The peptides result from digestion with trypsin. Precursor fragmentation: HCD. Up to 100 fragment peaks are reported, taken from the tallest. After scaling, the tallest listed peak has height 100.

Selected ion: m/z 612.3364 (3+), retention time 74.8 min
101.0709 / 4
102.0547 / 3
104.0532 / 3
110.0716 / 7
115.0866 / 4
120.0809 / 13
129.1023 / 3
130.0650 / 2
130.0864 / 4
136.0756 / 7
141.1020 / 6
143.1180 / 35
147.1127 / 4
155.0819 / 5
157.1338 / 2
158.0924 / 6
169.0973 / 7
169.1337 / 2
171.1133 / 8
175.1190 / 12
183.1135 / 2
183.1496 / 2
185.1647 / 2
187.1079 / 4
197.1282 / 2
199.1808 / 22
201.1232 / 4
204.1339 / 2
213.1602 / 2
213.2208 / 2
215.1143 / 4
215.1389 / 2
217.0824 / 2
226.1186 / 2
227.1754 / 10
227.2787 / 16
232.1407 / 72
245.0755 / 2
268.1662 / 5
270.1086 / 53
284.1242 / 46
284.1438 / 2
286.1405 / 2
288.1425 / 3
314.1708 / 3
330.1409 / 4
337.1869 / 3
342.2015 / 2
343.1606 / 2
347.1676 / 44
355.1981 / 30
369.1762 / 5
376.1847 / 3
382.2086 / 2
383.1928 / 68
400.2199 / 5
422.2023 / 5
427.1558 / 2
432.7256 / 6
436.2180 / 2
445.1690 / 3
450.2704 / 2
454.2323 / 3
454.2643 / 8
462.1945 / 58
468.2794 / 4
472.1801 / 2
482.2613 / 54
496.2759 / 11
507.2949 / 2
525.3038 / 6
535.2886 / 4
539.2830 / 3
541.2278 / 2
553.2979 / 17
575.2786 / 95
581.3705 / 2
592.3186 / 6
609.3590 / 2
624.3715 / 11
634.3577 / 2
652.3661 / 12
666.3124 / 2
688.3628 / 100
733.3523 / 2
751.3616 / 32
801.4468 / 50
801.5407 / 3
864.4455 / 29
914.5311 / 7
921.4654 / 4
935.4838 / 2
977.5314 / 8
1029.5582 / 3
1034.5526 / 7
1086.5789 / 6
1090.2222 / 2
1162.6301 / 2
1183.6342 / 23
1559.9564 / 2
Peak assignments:
y1: 175.1190
y2: 232.1407
y3: 347.1676
y4: 462.1945
y5: 575.2786
y5 2+: 288.1425
y6: 688.3628
y7: 801.4468
y8: 914.5311
y9: 1029.5582
y10: 1086.5789
y11: 1183.6342
y11 2+: 592.3186
b2: 171.1133
b3: 268.1662
b5: 454.2323
b6: 553.2979
b7: 652.3661
b10: 921.4654
b11: 1034.5526
y1-NH3: 158.0924
y2-NH3: 215.1143
y3-NH3: 330.1409
y4-NH3: 445.1690
b5-H2O: 436.2180
b6-H2O: 535.2886
b7-H2O: 634.3577
a2: 143.1180
a6: 525.3038
a7: 624.3715
internal-PA-CO: 141.1020
internal-PG: 155.0819
internal-PA: 169.0973
internal-VP-CO: 169.1337
internal-VP: 197.1282
internal-IL-CO: 199.1808
internal-IL: 227.1754
internal-PGD: 270.1086
internal-PAD: 284.1242
internal-ADV: 286.1405
internal-DVV: 314.1708
internal-DIL: 342.2015
internal-VPGD: 369.1762
internal-PADV: 383.1928
internal-PADVV: 482.2613
internal-PGDIL: 496.2759
internal-PGDILL: 609.3590
Best match: GLPADVVPGDILLLDDGR
Confidence: 0.99
Not ruled out: n/a
Chemical formula: C81H135N21O27; Calculated monoisotopic mass: 1833.9836 Da; Intensity explained: 77%; Bonds covered: 15 of 17; Precursor neutral mass: 1833.987 Da